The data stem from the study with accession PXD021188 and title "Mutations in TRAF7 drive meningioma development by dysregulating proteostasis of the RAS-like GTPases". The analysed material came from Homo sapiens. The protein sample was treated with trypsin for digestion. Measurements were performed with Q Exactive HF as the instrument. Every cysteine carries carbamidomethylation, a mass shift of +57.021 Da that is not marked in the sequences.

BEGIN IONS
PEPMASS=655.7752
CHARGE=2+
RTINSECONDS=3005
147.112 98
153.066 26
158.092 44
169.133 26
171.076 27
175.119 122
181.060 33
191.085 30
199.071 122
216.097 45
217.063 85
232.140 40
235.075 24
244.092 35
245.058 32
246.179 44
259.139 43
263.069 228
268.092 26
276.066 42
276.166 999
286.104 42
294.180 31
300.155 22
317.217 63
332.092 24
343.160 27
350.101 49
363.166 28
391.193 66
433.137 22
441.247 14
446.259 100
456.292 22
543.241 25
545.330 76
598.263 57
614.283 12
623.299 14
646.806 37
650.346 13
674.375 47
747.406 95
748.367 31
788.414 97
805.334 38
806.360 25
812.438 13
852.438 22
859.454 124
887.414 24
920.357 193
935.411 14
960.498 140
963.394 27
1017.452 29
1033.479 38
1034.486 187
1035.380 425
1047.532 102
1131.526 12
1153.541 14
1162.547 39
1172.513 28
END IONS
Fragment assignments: y1 = 175.119, y2 = 276.166, y3 = 391.193, y9++ = 598.263, b2 = 276.066, b6 = 805.334, b7 = 920.357, b8 = 1035.380, y1-NH3 = 158.092, y2-NH3 = 259.139, y7-NH3 = 887.414
Ranked matches: {"DCMRELDDTR": "very strong"}
Mods: only the fixed ones | Error: -2.5 ppm | Matched intensity: 44% | From protein: Myosin-9 (MYH9, P35579) | Location: 1649-1658 | Residues whose order the peaks leave open: M3-L6